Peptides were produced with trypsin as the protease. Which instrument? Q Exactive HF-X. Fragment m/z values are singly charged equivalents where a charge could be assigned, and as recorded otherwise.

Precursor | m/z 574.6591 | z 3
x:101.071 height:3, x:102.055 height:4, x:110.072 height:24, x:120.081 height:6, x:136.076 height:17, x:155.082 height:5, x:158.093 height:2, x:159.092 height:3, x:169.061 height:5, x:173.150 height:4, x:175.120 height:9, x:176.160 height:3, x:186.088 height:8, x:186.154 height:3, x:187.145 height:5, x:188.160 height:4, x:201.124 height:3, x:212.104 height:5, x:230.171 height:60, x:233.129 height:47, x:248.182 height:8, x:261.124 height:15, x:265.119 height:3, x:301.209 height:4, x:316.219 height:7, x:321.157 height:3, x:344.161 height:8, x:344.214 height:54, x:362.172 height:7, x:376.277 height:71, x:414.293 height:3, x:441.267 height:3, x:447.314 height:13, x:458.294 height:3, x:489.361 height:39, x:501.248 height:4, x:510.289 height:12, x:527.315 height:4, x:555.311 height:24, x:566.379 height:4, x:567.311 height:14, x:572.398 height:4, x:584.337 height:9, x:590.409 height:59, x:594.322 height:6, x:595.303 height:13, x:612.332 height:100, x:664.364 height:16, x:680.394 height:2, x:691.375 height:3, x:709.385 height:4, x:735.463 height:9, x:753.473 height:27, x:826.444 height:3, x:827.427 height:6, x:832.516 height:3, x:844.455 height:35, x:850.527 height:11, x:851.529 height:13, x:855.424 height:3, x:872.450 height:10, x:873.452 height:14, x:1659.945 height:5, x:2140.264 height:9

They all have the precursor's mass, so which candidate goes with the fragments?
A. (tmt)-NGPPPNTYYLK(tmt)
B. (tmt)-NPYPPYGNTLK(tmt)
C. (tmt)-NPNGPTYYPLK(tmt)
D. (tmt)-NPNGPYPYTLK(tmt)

Answer: D, (tmt)-NPNGPYPYTLK(tmt).

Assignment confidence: near certain
Assigned peaks:
136.08 → immonium Y
155.08 → GP internal
212.10 → PN internal
230.17 → tag ion
233.13 → PY-CO internal
261.12 → PY internal
265.12 → YT internal
316.22 → a1
344.16 → PYT-H2O internal
344.21 → b1
362.17 → PYT internal
376.28 → y1
441.27 → b2
489.36 → y2
527.32 → a3
555.31 → b3
572.40 → y3-H2O
584.34 → y8(2+)
590.41 → y3
594.32 → b4-H2O
595.30 → b4-NH3
612.33 → b4
691.38 → b5-H2O
709.39 → b5
735.46 → y4-H2O
753.47 → y4
832.52 → y5-H2O
844.46 → a6
850.53 → y5
855.42 → b6-NH3
872.45 → b6